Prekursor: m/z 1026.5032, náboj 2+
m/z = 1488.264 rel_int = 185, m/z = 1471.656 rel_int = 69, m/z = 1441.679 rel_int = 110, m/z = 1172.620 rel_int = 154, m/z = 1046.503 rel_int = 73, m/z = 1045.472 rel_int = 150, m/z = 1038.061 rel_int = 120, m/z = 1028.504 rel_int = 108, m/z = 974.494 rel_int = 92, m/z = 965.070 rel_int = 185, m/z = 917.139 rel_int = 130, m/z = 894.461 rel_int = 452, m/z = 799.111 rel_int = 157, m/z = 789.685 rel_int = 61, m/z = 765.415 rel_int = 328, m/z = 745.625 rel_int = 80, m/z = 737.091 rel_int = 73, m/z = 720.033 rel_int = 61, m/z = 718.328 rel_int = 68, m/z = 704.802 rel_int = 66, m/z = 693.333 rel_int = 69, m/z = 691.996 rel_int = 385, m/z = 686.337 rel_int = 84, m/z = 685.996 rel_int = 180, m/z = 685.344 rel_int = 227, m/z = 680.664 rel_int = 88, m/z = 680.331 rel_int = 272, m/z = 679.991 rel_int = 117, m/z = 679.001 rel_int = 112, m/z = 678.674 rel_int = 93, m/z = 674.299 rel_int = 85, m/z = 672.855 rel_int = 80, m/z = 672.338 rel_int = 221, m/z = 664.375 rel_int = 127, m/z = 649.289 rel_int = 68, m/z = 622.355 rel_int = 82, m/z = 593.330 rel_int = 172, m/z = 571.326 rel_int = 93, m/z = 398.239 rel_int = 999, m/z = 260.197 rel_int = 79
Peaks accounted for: 260.20 = y2; 593.33 = y5; 664.38 = y6; 765.42 = y7; 894.46 = y8; 674.30 = b6; 1045.47 = b9; 1441.68 = b13-H2O
First choice: ESQTEVLEEIETAFADLK
Conf.: very likely
Modified residues: none; Monoisotopic mass: 2050.9946 Da; Matched intensity: 24%; Backbone bonds with an ion: 7 of 17; Organism: Cuniculiplasma divulgatum

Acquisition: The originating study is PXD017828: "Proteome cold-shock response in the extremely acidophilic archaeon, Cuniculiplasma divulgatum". Origin (species): Cuniculiplasma divulgatum. The sample: strain: S5 (JCM 30642T); material: cells; medium: modified DSMZ medium 88. Proteolytic enzyme: trypsin.